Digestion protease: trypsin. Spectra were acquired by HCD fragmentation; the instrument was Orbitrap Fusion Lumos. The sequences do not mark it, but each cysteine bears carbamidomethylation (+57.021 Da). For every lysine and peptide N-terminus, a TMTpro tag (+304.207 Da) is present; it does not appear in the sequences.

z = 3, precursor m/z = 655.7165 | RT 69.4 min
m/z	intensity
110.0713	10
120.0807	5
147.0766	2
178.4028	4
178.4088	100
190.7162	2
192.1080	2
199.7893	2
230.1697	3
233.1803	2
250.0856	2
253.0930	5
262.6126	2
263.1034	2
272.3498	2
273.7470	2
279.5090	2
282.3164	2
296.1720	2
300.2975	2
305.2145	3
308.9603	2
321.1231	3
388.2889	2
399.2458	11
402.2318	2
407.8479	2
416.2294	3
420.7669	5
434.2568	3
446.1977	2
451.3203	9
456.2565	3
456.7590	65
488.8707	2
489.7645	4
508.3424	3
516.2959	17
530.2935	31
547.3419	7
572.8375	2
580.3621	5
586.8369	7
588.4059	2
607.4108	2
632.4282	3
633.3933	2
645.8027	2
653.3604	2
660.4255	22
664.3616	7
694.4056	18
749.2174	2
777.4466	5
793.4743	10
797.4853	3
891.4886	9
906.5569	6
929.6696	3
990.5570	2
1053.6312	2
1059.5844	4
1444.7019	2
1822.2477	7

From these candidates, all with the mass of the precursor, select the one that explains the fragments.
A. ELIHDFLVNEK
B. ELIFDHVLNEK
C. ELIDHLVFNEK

Option A, ELIHDFLVNEK.

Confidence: 99%
Explained peaks: [(110.0713, "Imm-H"), (120.0807, "Imm-F"), (253.0930, "int. HD"), (263.1034, "int. DF"), (305.2145, "cleaved tag"), (399.2458, "b4++"), (434.2568, "b1"), (451.3203, "y1"), (456.7590, "b5++"), (530.2935, "b6++"), (547.3419, "b2"), (580.3621, "y2"), (586.8369, "b7++"), (632.4282, "a3"), (653.3604, "y8++"), (660.4255, "b3"), (694.4056, "y3"), (793.4743, "y4"), (797.4853, "b4"), (906.5569, "y5"), (1053.6312, "y6"), (1059.5844, "b6")]